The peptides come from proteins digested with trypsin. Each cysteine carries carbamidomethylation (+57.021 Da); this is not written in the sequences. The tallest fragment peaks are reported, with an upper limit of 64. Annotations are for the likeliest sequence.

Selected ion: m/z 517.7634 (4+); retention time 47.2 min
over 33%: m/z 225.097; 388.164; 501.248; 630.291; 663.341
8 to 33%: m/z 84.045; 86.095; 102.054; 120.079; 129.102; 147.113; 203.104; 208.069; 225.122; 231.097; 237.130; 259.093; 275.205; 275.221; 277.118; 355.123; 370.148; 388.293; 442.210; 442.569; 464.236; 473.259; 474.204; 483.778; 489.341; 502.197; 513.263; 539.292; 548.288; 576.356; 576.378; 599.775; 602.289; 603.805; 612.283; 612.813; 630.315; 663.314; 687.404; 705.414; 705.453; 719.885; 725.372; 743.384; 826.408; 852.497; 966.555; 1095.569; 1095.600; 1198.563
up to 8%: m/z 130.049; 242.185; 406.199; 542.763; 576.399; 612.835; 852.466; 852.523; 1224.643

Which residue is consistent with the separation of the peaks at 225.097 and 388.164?
The residue matching the gap of 163.067 is tyrosine (Y), residue mass 163.063.

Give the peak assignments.
84.045,E-H2O immonium
86.095,L/I immonium
102.054,E immonium
120.079,F immonium
129.102,y(1)-H2O
147.113,y(1)
203.104,int TE-CO
225.097,b(2)
231.097,int TE
242.185,int IK
259.093,int EE
275.205,y(2)
277.118,int FE
370.148,b(3)-H2O
388.164,b(3)
388.293,y(3)
406.199,int YIE
442.569,y(11) 3+
473.259,a(4)
483.778,y(8) 2+
489.341,y(4)
501.248,b(4)
513.263,parent-H2O 4+
539.292,y(9)-H2O 2+
542.763,b(9)-H2O 2+
548.288,y(9) 2+
576.378,y(5)
599.775,b(10)-H2O 2+
602.289,a(5)
603.805,y(10)-H2O 2+
612.283,b(5)-H2O
612.813,y(10) 2+
630.291,b(5)
663.341,y(11) 2+
687.404,y(6)-H2O
705.414,y(6)
719.885,y(12) 2+
725.372,b(6)-H2O
743.384,b(6)
826.408,b(7)-H2O
852.497,y(7)
966.555,y(8)
1095.569,y(9)
1198.563,b(10)-H2O
1224.643,y(10)

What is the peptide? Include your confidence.
SHYIELTEENFESTIKK - 99%

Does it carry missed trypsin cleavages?
Count: 1. Location: after K16.

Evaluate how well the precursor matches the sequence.
The computed m/z is 517.7613; the error is therefore +4.1 ppm.

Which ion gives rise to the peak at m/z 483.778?
The annotation at m/z 483.778 is y(8) 2+, which stands for the last 8 residues (NFESTIKK), charge 2+.

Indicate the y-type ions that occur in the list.
y1, y2, y3, y4, y5, y6, y7, y8, y9, y10, y11 and y12.